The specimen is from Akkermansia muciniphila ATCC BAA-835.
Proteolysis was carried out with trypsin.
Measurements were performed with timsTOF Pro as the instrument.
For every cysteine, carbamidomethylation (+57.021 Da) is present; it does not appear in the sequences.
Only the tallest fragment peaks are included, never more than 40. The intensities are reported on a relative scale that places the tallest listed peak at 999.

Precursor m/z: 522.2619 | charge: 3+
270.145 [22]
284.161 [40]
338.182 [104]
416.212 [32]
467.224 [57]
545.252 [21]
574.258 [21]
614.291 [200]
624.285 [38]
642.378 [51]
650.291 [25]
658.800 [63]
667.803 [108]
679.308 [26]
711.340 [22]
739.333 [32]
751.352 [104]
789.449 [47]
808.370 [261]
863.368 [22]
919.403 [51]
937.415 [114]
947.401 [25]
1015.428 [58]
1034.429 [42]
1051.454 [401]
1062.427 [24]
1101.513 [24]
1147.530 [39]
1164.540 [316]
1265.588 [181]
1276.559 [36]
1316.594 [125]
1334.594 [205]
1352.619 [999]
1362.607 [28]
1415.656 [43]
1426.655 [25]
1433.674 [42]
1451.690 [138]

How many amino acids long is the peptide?
Residue count: 13.

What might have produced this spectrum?
LVSTINEGHFEYR
Probability correct: 99%

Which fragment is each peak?
y2 = 338.182, int STIN = 416.212, y3 = 467.224, y9-17^2 = 574.258, y4 = 614.291, y11-18^2 = 667.803, y5 = 751.352, y6 = 808.370, y7-18 = 919.403, y7 = 937.415, y8-17 = 1034.429, y8 = 1051.454, y9 = 1164.540, y10 = 1265.588, y11 = 1352.619, y12-18 = 1433.674, y12 = 1451.690

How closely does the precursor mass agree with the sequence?
We calculate m/z 522.2633, so the error is -2.7 ppm.